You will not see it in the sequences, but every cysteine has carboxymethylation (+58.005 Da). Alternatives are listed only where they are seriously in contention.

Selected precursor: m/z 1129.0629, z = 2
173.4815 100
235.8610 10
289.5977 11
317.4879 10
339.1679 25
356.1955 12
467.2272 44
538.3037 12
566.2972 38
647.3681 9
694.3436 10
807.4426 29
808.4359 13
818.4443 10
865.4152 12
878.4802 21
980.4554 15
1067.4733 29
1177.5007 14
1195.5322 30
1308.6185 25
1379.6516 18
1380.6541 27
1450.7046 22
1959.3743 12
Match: [Gln->pyro-Glu]-QNLQVQLAAIQSDYDNLNAR (secure, 99%)
Modifications: cyclisation to pyroglutamate on the N-terminus
Molecular formula: C96H153N29O34
Matched intensity: 69%
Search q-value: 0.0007
Protein's organism: Mytilus edulis
Residues the ladder does not order: Q1-L3, Y14-R20
What each peak is: 339.1679 -> b3; 356.1955 -> internal-NLQ; 467.2272 -> b4; 538.3037 -> a5; 566.2972 -> b5; 694.3436 -> b6; 807.4426 -> b7; 865.4152 -> y7; 878.4802 -> b8; 980.4554 -> y8; 1067.4733 -> y9; 1177.5007 -> y10-H2O; 1195.5322 -> y10; 1308.6185 -> y11; 1379.6516 -> y12; 1380.6541 -> y12+i; 1450.7046 -> y13

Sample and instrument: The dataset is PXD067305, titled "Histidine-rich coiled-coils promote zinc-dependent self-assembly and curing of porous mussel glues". This sample is of Mytilus edulis origin. The enzyme used for digestion was trypsin. Spectra from Orbitrap Fusion.